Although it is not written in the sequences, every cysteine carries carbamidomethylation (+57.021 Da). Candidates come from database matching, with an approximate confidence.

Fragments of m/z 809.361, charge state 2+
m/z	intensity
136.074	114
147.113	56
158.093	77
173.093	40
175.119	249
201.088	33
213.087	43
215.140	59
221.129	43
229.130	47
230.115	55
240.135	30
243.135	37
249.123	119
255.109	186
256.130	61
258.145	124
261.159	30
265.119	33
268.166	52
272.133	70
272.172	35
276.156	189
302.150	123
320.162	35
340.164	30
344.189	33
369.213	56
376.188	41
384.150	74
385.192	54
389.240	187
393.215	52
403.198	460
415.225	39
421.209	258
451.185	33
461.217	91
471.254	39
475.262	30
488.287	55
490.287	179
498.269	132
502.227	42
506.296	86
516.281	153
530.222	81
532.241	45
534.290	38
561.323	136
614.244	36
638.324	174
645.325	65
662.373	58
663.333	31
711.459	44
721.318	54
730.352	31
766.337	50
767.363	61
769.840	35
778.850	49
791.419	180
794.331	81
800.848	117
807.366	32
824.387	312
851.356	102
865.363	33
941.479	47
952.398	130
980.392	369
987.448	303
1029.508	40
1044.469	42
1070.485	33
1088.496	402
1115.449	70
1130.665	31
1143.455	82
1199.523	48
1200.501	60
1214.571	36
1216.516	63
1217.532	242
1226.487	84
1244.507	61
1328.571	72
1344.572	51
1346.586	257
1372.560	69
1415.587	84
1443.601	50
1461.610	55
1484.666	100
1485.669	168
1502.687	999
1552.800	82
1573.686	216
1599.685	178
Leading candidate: DREETYGEYTQAR
Confidence: 99%
Mods: none
Calculated mass: 1616.7067 Da
Share of listed intensity explained: 54%
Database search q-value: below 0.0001
Source protein: Dynein regulatory complex protein 1/2 N-terminal domain-containing protein (g.22132, A0A1B6H2H7)
Residues: 283-295
Neutral mass: 1616.707 Da
Peak assignments: 136.074: immonium Y | 158.093: y1-NH3+ | 175.119: y1+ | 229.130: y2-NH3+ | 230.115: int(TQ) | 255.109: b2-NH3+ | 265.119: int(TY) | 272.133: b2+ | 384.150: b3-NH3+ | 475.262: y4+ | 502.227: a4+ | 530.222: b4+ | 614.244: b5-NH3+ | 638.324: y5+ | 766.337: a6+ | 767.363: y6+ | 794.331: b6+ | 800.848: precursor-NH3++ | 807.366: y7-NH3+ | 824.387: y7+ | 851.356: b7+ | 952.398: a8+ | 980.392: b8+ | 987.448: y8+ | 1070.485: y9-H2O+ | 1088.496: y9+ | 1143.455: b9+ | 1199.523: y10-H2O+ | 1200.501: y10-NH3+ | 1216.516: a10+ | 1217.532: y10+ | 1226.487: b10-H2O+ | 1244.507: b10+ | 1328.571: y11-H2O+ | 1344.572: a11+ | 1346.586: y11+ | 1372.560: b11+ | 1443.601: b12+ | 1484.666: y12-H2O+ | 1485.669: y12-NH3+ | 1502.687: y12+

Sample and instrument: The proteins had been digested by trypsin. Instrument for these spectra: Orbitrap Fusion Lumos.